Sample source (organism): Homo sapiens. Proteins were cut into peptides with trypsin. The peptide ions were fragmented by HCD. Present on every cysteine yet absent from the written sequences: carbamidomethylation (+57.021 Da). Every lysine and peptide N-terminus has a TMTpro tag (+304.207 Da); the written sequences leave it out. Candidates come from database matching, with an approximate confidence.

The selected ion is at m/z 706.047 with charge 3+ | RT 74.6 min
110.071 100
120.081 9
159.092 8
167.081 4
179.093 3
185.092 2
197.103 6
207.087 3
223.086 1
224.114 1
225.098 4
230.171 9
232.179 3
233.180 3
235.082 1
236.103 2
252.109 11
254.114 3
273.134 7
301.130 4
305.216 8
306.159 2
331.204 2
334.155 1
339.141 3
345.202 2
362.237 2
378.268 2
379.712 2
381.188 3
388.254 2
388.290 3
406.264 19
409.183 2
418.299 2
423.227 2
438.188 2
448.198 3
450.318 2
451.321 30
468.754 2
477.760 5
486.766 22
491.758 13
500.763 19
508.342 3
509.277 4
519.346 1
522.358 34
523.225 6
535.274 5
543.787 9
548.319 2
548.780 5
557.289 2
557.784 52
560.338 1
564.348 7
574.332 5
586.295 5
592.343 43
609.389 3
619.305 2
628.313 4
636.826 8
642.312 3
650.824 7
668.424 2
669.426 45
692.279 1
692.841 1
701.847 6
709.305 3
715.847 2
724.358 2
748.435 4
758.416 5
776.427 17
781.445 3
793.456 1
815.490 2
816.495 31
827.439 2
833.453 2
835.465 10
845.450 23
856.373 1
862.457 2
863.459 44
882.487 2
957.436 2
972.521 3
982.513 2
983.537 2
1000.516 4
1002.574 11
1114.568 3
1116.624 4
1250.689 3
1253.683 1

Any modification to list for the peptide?
The answer is no.

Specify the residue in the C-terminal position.
That is lysine (K).

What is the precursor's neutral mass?
Computed: 2115.119 Da. Method: (m/z − 1.00728) × 3.

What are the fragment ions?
{"y1 +K": 451.321, "y2 +A": 522.358, "y3 +F": 669.426, "y4 +F": 816.495, "y5 +W": 1002.574, "y6 +N": 1116.624, "y7 +H": 1253.683, "b1 +T": 406.264, "b2 +W": 592.343, "b4 +PS": 776.427, "b5 +S": 863.459, "b6 +H": 1000.516, "b6^2": 500.763, "b7 +N": 1114.568, "b7^2": 557.784, "b8^2 +W": 650.824, "b9^2 +F": 724.358, "b2-H2O": 574.332, "b4-H2O": 758.416, "b5-H2O": 845.450, "b6-H2O": 982.513, "b6-H2O^2": 491.758, "b7-H2O^2": 548.780, "b8-NH3^2": 642.312, "b9-NH3^2": 715.847, "a1": 378.268, "a2": 564.348, "a4": 748.435, "a5": 835.465, "a6": 972.521, "int(PS-H2O)": 167.081, "int(PS)": 185.092, "int(SH-CO)": 197.103, "int(SH-H2O)": 207.087, "int(HN-CO)": 224.114, "int(SH)": 225.098, "int(HN)": 252.109, "int(NW-CO)": 273.134, "int(NW)": 301.130, "int(WF-CO)": 306.159, "int(WF)": 334.155, "int(SHN)": 339.141, "int(PSSH)": 409.183, "int(HNW)": 438.188, "int(NWF)": 448.198, "int(PSSHN)": 523.225, "int(PSSHNW)": 709.305, "Imm-H": 110.071, "Imm-F": 120.081, "Imm-W": 159.092, "tag ion": 305.216}

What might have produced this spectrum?
TWPSSHNWFFAK, 0.99

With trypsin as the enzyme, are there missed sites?
None.

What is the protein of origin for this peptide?
Protein CREG1 (CREG1, O75629), residues 180 to 191.

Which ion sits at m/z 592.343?
m/z 592.343 is b2: the first 2 residues (TW), charge 1+.